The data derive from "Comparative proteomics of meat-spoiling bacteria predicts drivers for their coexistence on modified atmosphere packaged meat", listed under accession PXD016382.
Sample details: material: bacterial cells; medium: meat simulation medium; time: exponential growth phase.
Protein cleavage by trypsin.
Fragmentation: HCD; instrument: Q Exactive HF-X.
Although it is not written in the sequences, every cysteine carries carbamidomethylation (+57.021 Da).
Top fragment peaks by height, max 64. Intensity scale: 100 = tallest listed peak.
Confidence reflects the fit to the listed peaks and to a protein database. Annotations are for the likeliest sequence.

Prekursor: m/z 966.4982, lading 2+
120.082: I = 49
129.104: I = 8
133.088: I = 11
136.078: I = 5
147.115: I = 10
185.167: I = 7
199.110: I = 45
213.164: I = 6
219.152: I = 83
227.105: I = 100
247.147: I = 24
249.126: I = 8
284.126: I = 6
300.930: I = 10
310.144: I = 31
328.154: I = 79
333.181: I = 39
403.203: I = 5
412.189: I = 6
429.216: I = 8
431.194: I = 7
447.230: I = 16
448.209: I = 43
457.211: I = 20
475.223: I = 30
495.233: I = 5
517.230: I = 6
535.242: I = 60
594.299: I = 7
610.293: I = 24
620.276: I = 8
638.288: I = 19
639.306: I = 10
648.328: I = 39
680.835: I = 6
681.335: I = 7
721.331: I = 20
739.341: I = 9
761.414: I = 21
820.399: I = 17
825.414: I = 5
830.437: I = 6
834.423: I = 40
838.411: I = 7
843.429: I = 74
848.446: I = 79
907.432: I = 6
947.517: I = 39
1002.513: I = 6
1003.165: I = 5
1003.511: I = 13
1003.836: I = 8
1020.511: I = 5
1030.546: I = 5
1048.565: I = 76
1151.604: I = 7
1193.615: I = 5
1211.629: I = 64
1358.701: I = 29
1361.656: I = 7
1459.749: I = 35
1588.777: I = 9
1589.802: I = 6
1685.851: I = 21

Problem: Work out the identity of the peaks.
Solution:
147.12: y1
333.18: y3
448.21: y4
535.24: y5
648.33: y6
761.41: y7
848.45: y8
947.52: y9
1048.57: y10
1211.63: y11
1358.70: y12
1459.75: y13
1685.85: y15
843.43: y15^2+
247.15: b2
129.10: y1-H2O
517.23: y5-H2O
830.44: y8-H2O
1030.55: y10-H2O
1193.62: y11-H2O
834.42: y15-H2O^2+
219.15: a2
199.11: int(PE-CO)
227.11: int(PE)
249.13: int(TF)
310.14: int(PET-H2O)
328.15: int(PET)
412.19: int(TFY)
475.22: int(PETF)
638.29: int(PETFY)
739.34: int(PETFYT)
120.08: immonium F
136.08: immonium Y

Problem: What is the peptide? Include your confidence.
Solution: FVPETFYTVSLLSN[+0.9840]GEK
How sure: firm, 98%

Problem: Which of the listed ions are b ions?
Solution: b2.

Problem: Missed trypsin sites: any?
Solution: Count: 0.

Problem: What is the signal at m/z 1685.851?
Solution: m/z 1685.851 is identified as y15, representing the last 15 residues (PETFYTVSLLSNGEK), charge 1+.